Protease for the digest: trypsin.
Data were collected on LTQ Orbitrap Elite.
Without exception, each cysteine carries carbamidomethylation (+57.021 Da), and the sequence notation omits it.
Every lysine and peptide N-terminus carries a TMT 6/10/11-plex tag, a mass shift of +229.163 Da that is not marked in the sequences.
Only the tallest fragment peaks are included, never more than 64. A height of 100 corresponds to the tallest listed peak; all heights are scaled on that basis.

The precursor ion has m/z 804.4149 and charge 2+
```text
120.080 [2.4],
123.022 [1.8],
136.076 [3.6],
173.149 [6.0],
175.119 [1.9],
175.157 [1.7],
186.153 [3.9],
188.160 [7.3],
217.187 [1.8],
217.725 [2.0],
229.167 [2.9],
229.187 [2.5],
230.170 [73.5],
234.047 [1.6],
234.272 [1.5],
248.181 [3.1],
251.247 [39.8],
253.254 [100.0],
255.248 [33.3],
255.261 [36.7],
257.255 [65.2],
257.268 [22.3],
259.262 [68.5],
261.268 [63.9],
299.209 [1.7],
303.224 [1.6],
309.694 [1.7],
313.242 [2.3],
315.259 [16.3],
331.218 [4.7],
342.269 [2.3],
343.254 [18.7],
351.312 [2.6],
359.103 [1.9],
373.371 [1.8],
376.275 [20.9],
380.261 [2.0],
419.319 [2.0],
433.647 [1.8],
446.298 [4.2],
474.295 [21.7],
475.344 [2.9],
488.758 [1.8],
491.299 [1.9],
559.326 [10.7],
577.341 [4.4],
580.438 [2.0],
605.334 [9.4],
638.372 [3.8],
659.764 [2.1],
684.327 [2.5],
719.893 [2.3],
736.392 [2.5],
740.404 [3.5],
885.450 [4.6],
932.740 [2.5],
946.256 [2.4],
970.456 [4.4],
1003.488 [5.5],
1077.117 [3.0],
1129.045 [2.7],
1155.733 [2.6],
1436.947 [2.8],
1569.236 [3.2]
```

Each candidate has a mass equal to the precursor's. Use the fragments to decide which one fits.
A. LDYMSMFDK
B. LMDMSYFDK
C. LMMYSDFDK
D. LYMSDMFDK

Answer: C, LMMYSDFDK. Matched b and y fragment ions: 5 for A, 6 for B, 8 for C and 5 for D.

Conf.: very strong
Annotation: 376.275: y1; 491.299: y2; 638.372: y3; 1003.488: y6; 343.254: b1; 474.295: b2; 605.334: b3; 970.456: b6; 315.259: a1; 446.298: a2; 577.341: a3; 120.080: imm F; 136.076: imm Y; 230.170: tag ion